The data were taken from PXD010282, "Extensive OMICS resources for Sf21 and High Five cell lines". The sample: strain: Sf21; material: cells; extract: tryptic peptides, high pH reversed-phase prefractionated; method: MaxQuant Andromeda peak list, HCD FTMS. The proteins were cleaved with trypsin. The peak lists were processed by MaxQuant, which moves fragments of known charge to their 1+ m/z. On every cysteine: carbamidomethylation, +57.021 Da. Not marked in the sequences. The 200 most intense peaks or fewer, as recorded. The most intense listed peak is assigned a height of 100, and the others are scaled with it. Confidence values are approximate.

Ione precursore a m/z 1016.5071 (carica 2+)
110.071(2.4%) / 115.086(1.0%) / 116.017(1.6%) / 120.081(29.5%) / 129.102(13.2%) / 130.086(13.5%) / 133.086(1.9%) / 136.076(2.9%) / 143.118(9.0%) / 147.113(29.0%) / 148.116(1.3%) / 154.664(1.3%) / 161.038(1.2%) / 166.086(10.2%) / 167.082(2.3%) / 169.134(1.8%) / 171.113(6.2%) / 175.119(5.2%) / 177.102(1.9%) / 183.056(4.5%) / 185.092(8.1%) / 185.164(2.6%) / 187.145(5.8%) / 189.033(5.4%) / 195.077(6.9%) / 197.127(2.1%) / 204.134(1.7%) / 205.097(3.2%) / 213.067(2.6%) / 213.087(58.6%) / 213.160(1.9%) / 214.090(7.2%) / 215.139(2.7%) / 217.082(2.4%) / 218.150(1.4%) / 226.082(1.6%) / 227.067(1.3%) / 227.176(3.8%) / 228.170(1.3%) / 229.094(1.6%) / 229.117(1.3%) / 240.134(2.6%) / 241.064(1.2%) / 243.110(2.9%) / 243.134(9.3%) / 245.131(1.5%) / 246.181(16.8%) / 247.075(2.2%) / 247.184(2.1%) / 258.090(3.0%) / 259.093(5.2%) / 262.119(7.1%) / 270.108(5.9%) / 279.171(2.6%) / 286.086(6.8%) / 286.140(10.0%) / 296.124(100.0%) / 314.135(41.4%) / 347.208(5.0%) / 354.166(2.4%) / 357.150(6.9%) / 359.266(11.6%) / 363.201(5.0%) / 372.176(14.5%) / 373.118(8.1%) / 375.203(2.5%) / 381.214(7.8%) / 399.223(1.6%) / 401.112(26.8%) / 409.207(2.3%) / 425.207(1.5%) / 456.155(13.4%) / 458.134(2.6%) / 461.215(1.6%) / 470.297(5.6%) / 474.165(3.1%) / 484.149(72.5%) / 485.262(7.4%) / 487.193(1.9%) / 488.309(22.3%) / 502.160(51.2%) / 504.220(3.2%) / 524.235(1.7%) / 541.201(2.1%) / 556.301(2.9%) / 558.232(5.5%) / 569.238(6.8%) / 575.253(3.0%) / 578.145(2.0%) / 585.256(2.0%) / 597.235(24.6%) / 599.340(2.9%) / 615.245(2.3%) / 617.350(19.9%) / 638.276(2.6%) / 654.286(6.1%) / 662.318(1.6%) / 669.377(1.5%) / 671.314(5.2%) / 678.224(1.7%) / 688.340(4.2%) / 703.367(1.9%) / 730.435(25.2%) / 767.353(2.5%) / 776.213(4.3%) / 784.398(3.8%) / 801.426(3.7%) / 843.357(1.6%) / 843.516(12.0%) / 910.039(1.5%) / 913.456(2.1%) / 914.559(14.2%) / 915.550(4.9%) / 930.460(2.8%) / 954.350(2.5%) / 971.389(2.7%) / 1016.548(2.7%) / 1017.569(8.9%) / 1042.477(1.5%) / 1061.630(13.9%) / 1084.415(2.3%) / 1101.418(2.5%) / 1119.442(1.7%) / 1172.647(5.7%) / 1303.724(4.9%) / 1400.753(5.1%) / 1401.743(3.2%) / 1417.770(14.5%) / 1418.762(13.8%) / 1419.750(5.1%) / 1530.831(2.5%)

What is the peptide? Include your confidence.
[Formyl]-CPDTINNQFALLEELVK (fairly confident)

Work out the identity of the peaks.
296.124 -> PDT-H2O internal, 484.149 -> b4-H2O+, 213.087 -> PD internal, 502.160 -> b4+, 314.135 -> PDT internal, 120.081 -> imm F, 147.113 -> y1+, 401.112 -> b3+, 730.435 -> y6+, 597.235 -> b5-H2O+, 488.309 -> y4+, 617.350 -> y5+, 246.181 -> y2+, 372.176 -> LEE internal, 1417.770 -> y12+, 914.559 -> y8+, 1061.630 -> y9+, 1418.762 -> y12+ 13C, 130.086 -> y1-NH3+, 129.102 -> y1-H2O+, 843.516 -> y7+, 359.266 -> y3+, 243.134 -> LE internal, 373.118 -> a3+, 185.092 -> PD-CO internal, 485.262 -> LLEE internal, 214.090 -> PD internal 13C, 357.150 -> NNQ internal, 286.086 -> b2+, 187.145 -> TI-CO internal, 1172.647 -> y10-NH3+, 470.297 -> y4-H2O+, 189.033 -> b1+, 259.093 -> EE internal, 1400.753 -> y12-NH3+, 1303.724 -> y11+, 227.176 -> LL internal, 504.220 -> NNQF internal, 474.165 -> a4+, 258.090 -> a2+, 243.110 -> NQ internal, 599.340 -> y5-H2O+, 215.139 -> TI internal, 971.389 -> b8+, 185.164 -> LV-CO internal, 217.082 -> DT internal, 354.166 -> LEE-H2O internal, 615.245 -> b5+, 197.127 -> TI-H2O internal, 247.184 -> y2+ 13C, 213.160 -> LV internal, 461.215 -> NQFA internal, 229.094 -> NN internal, 148.116 -> y1+ 13C, 228.170 -> y2-H2O+, 161.038 -> a1+

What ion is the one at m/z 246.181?
That's y2+ at m/z 246.181, in other words the last 2 residues (VK), charge 1+.